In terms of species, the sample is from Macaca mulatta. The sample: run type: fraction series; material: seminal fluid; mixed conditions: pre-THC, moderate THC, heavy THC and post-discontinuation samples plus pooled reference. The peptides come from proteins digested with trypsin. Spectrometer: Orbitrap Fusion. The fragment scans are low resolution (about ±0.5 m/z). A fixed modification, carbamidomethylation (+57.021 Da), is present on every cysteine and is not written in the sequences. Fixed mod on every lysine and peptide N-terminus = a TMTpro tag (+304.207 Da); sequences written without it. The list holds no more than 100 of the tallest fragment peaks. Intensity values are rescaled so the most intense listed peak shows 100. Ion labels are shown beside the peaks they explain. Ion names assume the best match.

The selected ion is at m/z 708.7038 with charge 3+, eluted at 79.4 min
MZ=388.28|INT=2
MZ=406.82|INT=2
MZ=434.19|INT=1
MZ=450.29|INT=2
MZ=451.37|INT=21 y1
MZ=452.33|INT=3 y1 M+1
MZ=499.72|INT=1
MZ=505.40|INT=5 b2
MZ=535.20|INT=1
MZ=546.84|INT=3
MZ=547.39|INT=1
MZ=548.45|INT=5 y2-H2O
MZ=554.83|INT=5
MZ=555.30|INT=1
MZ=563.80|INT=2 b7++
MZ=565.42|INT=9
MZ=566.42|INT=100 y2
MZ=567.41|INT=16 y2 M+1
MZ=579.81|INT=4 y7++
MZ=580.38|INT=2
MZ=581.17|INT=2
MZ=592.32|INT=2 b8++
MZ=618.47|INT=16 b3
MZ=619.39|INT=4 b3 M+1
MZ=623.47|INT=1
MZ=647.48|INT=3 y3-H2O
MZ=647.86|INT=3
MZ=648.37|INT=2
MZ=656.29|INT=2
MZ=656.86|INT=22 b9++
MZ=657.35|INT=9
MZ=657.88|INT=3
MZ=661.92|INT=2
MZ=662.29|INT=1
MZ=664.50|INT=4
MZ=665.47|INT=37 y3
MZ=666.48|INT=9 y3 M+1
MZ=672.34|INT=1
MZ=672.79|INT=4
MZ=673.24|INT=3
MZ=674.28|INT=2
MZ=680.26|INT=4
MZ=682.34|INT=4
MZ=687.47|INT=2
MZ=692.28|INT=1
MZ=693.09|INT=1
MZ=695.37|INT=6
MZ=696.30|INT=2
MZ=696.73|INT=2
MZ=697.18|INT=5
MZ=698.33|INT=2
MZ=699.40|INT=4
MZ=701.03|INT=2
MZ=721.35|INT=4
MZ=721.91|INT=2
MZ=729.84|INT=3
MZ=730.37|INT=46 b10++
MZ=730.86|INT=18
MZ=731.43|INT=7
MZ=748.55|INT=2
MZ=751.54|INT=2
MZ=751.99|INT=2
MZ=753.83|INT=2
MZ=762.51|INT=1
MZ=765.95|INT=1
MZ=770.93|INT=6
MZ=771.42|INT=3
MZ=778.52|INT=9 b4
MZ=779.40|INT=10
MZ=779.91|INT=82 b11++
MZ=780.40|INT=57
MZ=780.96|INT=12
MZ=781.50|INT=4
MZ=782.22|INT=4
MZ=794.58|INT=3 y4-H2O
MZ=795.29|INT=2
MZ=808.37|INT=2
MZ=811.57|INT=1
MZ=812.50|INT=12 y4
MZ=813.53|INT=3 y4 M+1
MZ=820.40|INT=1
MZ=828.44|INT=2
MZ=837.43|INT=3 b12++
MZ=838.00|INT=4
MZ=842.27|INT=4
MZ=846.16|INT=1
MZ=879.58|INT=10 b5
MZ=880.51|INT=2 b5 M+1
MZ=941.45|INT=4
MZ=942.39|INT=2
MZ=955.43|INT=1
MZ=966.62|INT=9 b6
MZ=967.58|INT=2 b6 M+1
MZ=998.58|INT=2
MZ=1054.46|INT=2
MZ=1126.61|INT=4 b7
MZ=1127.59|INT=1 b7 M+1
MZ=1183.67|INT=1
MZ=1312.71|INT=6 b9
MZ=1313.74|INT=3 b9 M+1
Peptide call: SIICTSCGEFVDK - 99%
Molecular formula: C79[13C]14H152N18[15N]4O29S2; Calculated monoisotopic mass: 2123.0888 Da; Intensity explained: 62%; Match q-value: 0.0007; From protein: UPAR/Ly6 domain-containing protein (A0A5F8AFE9); Protein positions: 33-45; Protein's organism: Macaca mulatta